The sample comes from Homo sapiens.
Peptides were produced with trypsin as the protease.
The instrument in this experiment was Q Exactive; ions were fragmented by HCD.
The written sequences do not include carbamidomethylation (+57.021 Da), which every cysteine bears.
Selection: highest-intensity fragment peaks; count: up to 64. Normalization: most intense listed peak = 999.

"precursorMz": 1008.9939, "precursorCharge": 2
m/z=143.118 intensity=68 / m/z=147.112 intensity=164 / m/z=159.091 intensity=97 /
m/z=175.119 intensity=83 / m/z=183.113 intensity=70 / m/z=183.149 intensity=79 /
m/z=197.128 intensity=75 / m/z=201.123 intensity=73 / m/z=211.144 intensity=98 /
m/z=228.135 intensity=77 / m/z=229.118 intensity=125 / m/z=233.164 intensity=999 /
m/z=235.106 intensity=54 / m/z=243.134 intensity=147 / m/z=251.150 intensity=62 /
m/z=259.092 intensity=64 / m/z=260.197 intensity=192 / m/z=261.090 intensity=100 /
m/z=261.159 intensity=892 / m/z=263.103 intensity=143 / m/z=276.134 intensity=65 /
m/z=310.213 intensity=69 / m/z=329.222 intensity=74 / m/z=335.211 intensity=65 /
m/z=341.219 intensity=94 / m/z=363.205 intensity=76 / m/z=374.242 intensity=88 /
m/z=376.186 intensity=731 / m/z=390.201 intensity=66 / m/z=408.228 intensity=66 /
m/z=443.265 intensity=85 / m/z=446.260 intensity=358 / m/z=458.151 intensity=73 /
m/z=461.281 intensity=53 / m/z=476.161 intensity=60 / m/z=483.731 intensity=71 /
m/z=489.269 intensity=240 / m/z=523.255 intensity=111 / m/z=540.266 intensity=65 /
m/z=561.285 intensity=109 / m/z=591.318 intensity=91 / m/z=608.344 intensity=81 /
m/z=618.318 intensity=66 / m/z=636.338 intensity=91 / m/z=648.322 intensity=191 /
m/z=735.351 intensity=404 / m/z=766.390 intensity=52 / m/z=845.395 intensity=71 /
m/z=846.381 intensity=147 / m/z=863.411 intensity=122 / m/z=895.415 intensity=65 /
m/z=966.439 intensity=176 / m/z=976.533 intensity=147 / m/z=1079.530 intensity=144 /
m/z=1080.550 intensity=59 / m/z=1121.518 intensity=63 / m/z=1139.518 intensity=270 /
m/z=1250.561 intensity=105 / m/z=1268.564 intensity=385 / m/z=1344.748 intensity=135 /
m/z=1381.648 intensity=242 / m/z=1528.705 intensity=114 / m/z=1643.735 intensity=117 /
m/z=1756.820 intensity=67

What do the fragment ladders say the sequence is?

In neutral form, the 2+ precursor at m/z 1008.9939 has a mass of 2015.973 Da.

y series, C-terminal residue first, counted from water plus a proton (19.018):
y1 147.112: +128.094 = K
y2 260.197: +113.085 = L/I
y 446.260: +186.063 = a gap (could be W, or A + D, or E + G, in either order)
y 561.285: +115.025 = D
y 648.322: +87.037 = S
y 735.351: +87.029 = S
y 863.411: +128.060 = Q
y 1139.518: +276.107 = a gap (could be E + F, in either order)
y 1268.564: +129.046 = E
y 1381.648: +113.084 = L/I
y 1528.705: +147.057 = F
y 1643.735: +115.030 = D
y 1756.820: +113.085 = L/I
From the last y ion to the whole peptide (MH+): 260.16 = a gap (could be F + L/I, in either order)

Reading the b ions from the N-terminus, with a proton (1.007) as the start:
b2 261.159: +260.152 = a gap (could be F + L/I, in either order)
b3 374.242: +113.083 = L/I
b4 489.269: +115.027 = D
b5 636.338: +147.069 = F

Reading, N- to C-terminus: [260.152 Da]LDFLE[276.107 Da]QSSD[186.063 Da]LK (unresolved stretches are given as masses). Leu and Ile weigh the same, so both are written L.

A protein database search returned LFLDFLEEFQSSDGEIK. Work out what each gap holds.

260.152: LF, 260.152 by calculation
276.107: EF, 276.111 by calculation
186.063: GE, 186.064 by calculation
Whole peptide: calculated 2015.973 Da, measured 2015.973.

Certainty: 99%
Peak annotations:
ion	m/z
a2	233.164
b2	261.159
int FLD	376.186
y7	735.351
y11	1268.564
y4	446.260
y10	1139.518
y12	1381.648
b4	489.269
y2	260.197
y6	648.322
y1	147.112
int LE	243.134
y8-NH3	846.381
int DF	263.103
int LD	229.118
y8	863.411
y14	1643.735
y13	1528.705
int FLDF	523.255
y5	561.285
y11-H2O	1250.561
b5	636.338
b3	374.242
a5	608.344
int LD-CO	201.123
y8-H2O	845.395
y15	1756.820
int FLE	390.201
int FQ	276.134
int EE	259.092
y10-H2O	1121.518
int DF-CO	235.106